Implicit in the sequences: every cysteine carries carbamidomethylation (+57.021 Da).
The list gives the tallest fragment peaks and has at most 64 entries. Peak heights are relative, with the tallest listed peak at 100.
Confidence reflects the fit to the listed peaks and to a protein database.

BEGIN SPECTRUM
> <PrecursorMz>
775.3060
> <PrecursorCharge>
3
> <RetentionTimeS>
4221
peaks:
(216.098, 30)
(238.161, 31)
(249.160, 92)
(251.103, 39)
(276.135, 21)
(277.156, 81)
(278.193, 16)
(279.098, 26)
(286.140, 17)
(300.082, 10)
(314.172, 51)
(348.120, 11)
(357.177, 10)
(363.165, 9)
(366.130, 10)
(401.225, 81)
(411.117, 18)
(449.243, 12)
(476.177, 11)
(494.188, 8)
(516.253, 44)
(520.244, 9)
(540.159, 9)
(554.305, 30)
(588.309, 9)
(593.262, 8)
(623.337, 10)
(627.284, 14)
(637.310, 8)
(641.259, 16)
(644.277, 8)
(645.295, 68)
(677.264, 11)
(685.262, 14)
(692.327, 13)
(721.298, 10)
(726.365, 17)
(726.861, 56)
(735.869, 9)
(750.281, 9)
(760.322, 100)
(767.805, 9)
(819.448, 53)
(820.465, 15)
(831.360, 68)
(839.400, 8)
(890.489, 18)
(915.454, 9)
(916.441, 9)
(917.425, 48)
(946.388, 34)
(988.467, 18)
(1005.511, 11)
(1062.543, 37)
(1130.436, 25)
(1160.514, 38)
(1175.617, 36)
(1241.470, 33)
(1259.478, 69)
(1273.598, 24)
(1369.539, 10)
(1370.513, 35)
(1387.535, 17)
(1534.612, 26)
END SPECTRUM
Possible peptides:
  VVDYSQFQES(ph)DDADEDYGR(+6) - 99%
Modifications: phosphorylation on S10 and a heavy SILAC label on R19 | Explained intensity: 41% | Cleavages seen: 10 of 18 | Protein: Nuclear ubiquitous casein and cyclin-dependent kinase substrate 1 (NUCKS1, Q9H1E3)
Ion assignments: 238.161 -> y2, 314.172 -> b3, 348.120 -> internal-DYS-H2O, 363.165 -> internal-SQF, 366.130 -> internal-DYS, 401.225 -> y3, 494.188 -> internal-DYSQ, 516.253 -> y4, 627.284 -> y5-H2O, 645.295 -> y5, 692.327 -> b6, 760.322 -> y6, 767.805 -> y13-H3PO4++, 831.360 -> y7, 839.400 -> b7, 946.388 -> y8, 1130.436 -> y10-H3PO4, 1259.478 -> y11-H3PO4, 1387.535 -> y12-H3PO4, 1534.612 -> y13-H3PO4

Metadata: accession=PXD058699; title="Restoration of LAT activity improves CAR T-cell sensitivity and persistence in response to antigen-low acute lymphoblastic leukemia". The sample under study is from Homo sapiens. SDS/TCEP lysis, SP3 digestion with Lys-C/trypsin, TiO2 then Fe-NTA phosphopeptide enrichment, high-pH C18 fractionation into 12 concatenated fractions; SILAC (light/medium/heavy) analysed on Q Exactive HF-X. Recorded for this sample: strain: Jurkat (CD22BBz CAR clone) co-incubated with NALM6; material: cells; time: 15 min co-incubation; extract: phosphopeptides (TiO2 and Fe-NTA enrichment); fraction: high pH fraction 6. Proteins were proteolysed with trypsin. Which instrument and fragmentation? Q Exactive HF-X and HCD.